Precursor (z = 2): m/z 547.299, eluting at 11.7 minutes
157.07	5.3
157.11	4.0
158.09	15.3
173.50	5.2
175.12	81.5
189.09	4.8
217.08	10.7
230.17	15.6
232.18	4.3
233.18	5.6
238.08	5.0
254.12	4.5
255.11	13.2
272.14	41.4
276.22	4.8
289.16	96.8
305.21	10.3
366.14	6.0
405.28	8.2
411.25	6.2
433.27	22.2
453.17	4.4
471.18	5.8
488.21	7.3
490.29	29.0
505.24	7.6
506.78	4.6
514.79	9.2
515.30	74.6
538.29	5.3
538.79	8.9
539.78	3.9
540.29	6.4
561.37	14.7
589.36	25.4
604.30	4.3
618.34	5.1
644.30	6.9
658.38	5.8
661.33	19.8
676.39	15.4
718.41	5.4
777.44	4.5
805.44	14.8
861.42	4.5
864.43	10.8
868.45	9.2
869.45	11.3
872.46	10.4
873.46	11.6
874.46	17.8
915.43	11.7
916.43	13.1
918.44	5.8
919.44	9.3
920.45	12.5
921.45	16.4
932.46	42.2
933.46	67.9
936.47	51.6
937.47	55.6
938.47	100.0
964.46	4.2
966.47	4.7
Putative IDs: {"(+304.21)-QGVSENR": 0.99}
Molecular formula: C38[13C]7H77N13[15N]2O16 | Matched intensity: 40% | Backbone bonds with an ion: 6 of 6 | Observed mass: 1092.583 Da
Peak labels: 175.12 y1, 289.16 y2, 505.24 y4, 604.30 y5, 661.33 y6, 433.27 b1, 490.29 b2, 589.36 b3, 676.39 b4, 805.44 b5, 157.11 y1-H2O, 158.09 y1-NH3, 272.14 y2-NH3, 488.21 y4-NH3, 644.30 y6-NH3, 658.38 b4-H2O, 405.28 a1, 561.37 a3, 777.44 a5, 538.29 precursor-H2O^2, 538.79 precursor-NH3^2, 305.21 cleaved tag

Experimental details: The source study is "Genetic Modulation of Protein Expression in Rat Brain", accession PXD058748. The sample comes from Rattus norvegicus. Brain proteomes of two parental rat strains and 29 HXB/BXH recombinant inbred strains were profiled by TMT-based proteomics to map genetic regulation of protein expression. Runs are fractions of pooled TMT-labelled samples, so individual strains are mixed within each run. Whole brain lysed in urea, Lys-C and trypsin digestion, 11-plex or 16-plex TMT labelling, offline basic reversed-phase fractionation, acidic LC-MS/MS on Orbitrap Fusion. The sample: material: whole brain. Protease for the digest: trypsin. These are HCD spectra acquired on Orbitrap Fusion.